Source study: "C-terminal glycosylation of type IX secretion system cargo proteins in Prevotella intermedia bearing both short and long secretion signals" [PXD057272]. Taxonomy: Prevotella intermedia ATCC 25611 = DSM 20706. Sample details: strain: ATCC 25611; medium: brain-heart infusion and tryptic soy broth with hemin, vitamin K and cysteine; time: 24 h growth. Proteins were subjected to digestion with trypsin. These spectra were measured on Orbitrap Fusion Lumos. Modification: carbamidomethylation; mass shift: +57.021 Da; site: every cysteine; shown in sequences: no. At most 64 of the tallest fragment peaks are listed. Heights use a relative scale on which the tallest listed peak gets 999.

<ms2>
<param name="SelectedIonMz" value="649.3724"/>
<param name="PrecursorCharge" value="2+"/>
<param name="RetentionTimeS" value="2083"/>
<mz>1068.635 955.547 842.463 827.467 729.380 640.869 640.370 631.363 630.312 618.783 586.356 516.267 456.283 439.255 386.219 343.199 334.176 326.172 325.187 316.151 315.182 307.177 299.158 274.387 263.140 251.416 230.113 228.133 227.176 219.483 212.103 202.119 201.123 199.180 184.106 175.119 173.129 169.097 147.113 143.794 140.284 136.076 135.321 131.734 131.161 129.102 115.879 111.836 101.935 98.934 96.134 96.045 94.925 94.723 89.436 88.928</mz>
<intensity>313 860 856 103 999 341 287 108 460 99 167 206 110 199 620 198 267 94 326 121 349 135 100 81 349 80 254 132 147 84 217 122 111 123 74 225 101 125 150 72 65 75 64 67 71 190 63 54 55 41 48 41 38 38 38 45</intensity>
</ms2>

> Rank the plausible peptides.
QTILIVNGFHR 99%

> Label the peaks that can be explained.
y1+ at 175.119, int(IL-CO) at 199.180, a2+ at 202.119, b2-H2O+ at 212.103, int(IL) at 227.176, b2+ at 230.113, b3-H2O+ at 325.187, b3-NH3+ at 326.172, b3+ at 343.199, b4-NH3+ at 439.255, b4+ at 456.283, y4+ at 516.267, y5+ at 630.312, precursor-H2O++ at 640.370, precursor-H2O++ iso1 at 640.869, y6+ at 729.380, y7+ at 842.463, y8+ at 955.547, y9+ at 1068.635